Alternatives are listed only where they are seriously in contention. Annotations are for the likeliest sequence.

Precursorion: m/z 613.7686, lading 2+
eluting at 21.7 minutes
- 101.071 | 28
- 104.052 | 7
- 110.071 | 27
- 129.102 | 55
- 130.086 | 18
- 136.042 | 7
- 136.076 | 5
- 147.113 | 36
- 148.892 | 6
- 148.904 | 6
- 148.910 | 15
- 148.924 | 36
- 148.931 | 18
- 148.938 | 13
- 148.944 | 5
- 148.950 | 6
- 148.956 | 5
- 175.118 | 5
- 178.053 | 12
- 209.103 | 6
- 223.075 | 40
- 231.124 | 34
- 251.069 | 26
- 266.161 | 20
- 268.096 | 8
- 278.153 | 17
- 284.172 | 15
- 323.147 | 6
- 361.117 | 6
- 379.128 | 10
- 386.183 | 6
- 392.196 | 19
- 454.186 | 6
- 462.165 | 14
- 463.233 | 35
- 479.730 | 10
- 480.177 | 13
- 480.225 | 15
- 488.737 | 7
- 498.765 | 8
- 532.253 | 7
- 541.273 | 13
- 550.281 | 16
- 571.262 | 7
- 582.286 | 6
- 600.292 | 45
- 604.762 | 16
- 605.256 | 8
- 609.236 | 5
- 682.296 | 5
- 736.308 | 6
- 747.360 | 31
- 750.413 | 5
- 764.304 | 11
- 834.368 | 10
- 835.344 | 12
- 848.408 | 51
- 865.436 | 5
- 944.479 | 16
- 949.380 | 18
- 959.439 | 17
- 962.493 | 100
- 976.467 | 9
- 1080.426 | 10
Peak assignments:
147.113 → y1
278.153 → y2
392.196 → y3
463.233 → y4
600.292 → y5
747.360 → y6
848.408 → y7
976.467 → y8
488.737 → y8²⁺
532.253 → y9²⁺
251.069 → b2
379.128 → b3
480.177 → b4
764.304 → b6
835.344 → b7
949.380 → b8
1080.426 → b9
129.102 → y1-H2O
130.086 → y1-NH3
959.439 → y8-NH3
479.730 → y8-H2O²⁺
480.225 → y8-NH3²⁺
361.117 → b3-H2O
462.165 → b4-H2O
609.236 → b5-H2O
136.042 → a1
223.075 → a2
736.308 → a6
604.762 → parent-H2O²⁺
605.256 → parent-NH3²⁺
209.103 → internal HA
323.147 → internal HAN
386.183 → internal TFH
454.186 → internal HANM
101.071 → imm Q
104.052 → imm M
110.071 → imm H
Proposed peptides:
1. M[+31.9898]SQTFHANMK: 0.90
Precursor mass error: +0.5 ppm
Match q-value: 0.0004

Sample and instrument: The specimen is from Prevotella intermedia ATCC 25611 = DSM 20706. Experimental condition: strain: ATCC 25611. Digestion was done with trypsin. Measurements were performed with Orbitrap Fusion Lumos as the instrument.